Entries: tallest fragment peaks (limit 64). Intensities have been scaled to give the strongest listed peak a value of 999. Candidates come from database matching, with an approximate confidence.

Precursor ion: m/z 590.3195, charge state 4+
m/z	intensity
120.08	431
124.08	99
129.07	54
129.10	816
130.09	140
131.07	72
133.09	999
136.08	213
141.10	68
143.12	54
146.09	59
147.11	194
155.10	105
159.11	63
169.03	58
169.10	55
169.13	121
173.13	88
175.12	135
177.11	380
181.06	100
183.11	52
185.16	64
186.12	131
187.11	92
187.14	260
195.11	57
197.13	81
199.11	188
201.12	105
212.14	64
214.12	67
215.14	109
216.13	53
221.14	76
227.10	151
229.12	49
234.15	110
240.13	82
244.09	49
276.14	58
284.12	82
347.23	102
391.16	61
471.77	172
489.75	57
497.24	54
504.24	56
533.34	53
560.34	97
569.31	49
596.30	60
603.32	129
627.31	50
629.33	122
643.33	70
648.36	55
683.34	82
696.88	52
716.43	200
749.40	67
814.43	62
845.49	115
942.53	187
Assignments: 147.11 is y1+ +K, 347.23 is y3+ +SI, 560.34 is y5+ +NV, 716.43 is y7+ +GV, 942.53 is y9+ +PE, 471.77 is y9++, 814.43 is y15++, 276.14 is b2+ +M[Oxidation]K, 391.16 is b3+ +D, 504.24 is b4+ +L, 603.32 is b5+ +V, 129.10 is y1-H2O+, 130.09 is y1-NH3+, 215.14 is y4-NH3++, 212.14 is b2-CH4SO+, 643.33 is b11-H2O++
Hits:
#1 M[Oxidation]KDLVKDDQLTIPEGVNVSIK | 98%
Molecular formula: C102H176N26O35S
Calculated monoisotopic mass: 2357.2512 Da
Error: -1.0 ppm
Cleavages seen: 10 of 20
Stretches of unproven order: M1-K2, D7-I12, P13-E14, G15-V16, N17-V18, S19-I20

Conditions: The protease here was trypsin. The fragmentation method was HCD, and the measurements were made on Q Exactive.